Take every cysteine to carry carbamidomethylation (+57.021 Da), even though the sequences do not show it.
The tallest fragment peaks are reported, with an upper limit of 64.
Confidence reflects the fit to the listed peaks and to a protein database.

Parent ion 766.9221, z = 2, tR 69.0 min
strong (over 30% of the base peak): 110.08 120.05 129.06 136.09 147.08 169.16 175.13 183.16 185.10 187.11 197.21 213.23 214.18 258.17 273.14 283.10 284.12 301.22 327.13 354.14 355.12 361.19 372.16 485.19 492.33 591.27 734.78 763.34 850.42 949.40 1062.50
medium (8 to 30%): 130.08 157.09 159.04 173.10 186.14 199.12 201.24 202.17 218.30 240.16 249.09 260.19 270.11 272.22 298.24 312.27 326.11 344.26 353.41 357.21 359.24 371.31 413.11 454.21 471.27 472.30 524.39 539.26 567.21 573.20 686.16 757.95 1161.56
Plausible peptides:
  VNSAVLVSGDVMTLK, 99%
PTMs: none
Chemical formula: C66H117N17O22S
Explained intensity: 47%
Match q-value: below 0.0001
Neutral mass: 1531.830 Da
Residues the ladder does not order: V1-N2, G9-D10
Peak labels: y1-H2O (129.06); y1 (147.08); b2 (214.18); y2 (260.19); a3 (273.14); b3-H2O (283.10); b3 (301.22); a4 or y3-NH3 (344.26); b4-H2O (354.14); y3 (361.19); b4 (372.16); b5-NH3 (454.21); b5 (471.27); y4 (492.33); b6-NH3 (567.21); y5 (591.27); parent-H2O^2 (757.95); y7 (763.34); y8 (850.42); y9 (949.40); y10 (1062.50); y11 (1161.56)

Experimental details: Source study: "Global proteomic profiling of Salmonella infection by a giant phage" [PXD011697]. Organism of origin: Salmonella phage SPN3US. Digestion was done with trypsin. Source instrument: Orbitrap Fusion Lumos. MS2 resolution: low (0.5 m/z tolerance).